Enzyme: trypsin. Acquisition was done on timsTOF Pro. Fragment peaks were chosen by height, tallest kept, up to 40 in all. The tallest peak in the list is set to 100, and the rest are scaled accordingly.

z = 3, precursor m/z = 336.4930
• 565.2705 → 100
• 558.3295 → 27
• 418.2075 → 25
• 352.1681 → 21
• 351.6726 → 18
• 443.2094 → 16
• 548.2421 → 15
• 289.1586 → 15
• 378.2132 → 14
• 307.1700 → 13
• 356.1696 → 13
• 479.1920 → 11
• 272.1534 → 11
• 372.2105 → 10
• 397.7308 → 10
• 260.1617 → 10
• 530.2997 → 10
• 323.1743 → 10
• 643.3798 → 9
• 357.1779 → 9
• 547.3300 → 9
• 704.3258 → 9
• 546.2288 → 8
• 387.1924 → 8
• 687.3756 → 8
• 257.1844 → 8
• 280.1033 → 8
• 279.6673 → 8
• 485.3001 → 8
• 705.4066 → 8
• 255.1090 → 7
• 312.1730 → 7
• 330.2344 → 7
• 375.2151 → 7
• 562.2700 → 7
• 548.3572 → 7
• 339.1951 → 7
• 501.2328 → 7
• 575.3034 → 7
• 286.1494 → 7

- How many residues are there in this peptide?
  It has 8 residues.

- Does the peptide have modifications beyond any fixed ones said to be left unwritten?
  The answer is no.

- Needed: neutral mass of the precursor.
  The expression (m/z − 1.00728) × 3 evaluates to 1006.457 Da.

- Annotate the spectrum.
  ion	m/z
y2	289.1586
y3	418.2075
y4	565.2705
y5^2	351.6726
y6^2	387.1924
b4	443.2094
y4-NH3	548.2421

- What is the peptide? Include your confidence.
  {"SFAHFENR": "99%"}

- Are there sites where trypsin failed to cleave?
  Zero missed sites.

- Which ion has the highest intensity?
  m/z 565.2705 is labelled y4, which refers to the last 4 residues (FENR), charge 1+.

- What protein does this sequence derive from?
  N-succinylornithine carbamoyltransferase (argF', A0A412ZH87), residues 111 to 118.

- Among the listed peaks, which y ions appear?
  y2, y3, y4, y5 and y6.